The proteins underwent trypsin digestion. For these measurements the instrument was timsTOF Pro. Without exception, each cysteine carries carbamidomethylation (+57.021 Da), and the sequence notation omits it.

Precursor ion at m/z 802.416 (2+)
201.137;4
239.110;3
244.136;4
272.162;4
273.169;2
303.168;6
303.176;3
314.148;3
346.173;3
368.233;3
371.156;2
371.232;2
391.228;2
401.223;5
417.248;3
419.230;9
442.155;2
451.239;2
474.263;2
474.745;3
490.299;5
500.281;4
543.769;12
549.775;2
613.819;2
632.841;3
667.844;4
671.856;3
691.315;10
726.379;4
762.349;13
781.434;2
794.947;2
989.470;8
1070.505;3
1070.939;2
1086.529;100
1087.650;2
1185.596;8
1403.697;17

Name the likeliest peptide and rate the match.
TVAFVPNLAYHESR
Confidence in the match: 99%

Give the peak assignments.
244.136 [y2-18], 272.162 [b3], 401.223 [b4-18], 417.248 [int(VAFV)], 419.230 [b4], 500.281 [b5-18], 543.769 [y9^2], 671.856 [b12^2], 691.315 [y5], 762.349 [y6], 989.470 [y8], 1086.529 [y9], 1185.596 [y10], 1403.697 [y12]

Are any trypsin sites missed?
No.

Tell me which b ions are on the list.
b3, b4 and b12.